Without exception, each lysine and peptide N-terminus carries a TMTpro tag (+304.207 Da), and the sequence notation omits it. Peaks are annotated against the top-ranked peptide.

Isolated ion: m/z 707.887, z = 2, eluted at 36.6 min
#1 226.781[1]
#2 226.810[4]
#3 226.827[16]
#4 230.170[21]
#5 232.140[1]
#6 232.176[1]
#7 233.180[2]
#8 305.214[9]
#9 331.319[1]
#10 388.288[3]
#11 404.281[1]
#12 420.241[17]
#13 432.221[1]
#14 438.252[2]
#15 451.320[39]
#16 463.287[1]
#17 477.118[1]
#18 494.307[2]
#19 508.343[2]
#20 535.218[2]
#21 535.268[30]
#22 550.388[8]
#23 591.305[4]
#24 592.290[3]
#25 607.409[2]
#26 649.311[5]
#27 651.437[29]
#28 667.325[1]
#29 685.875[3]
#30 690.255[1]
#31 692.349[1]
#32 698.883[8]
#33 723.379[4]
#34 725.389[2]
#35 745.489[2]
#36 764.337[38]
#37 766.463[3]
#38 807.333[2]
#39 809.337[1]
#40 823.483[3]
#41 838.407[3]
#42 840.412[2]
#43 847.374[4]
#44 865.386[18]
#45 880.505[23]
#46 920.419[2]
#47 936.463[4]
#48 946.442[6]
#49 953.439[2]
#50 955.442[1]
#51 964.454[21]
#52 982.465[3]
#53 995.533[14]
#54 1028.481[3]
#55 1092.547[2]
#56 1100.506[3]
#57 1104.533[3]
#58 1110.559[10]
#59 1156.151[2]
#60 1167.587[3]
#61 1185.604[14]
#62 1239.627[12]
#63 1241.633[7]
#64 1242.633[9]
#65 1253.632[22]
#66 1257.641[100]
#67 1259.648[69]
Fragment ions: {"y1+ +K": 451.320, "y2+ +V": 550.388, "y3+ +T": 651.437, "y4+ +D": 766.463, "y5+ +G": 823.483, "y6+ +G": 880.505, "y7+ +D": 995.533, "b1+ +D": 420.241, "b2+ +D": 535.268, "b3+ +G": 592.290, "b4+ +G": 649.311, "b5+ +D": 764.337, "b6+ +T": 865.386, "b7+ +V": 964.454, "b6-H2O+": 847.374, "b7-H2O+": 946.442, "a7+": 936.463, "precursor-H2O++": 698.883, "tag ion": 305.214}
What it could be:
1) DDGGDTVK - 99%
Formula: C47[13C]14H101N11[15N]4O22 | Matched intensity: 44% | Backbone bonds with an ion: 7 of 7 | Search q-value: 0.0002 | Protein match: Uncharacterized protein (Bd2361, Q6MKM7) | Precursor neutral mass: 1413.759 Da

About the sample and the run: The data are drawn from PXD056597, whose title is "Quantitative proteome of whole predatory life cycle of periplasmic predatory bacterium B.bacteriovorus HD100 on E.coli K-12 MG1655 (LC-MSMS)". Sampled organism(s): Bdellovibrio bacteriovorus HD100. The sample: strain: HD100 and K-12 MG1655; material: cell pellet; genotype: wild type; medium: Ca/HEPES buffer. Digestion was done with trypsin. Which instrument? Orbitrap Fusion Lumos.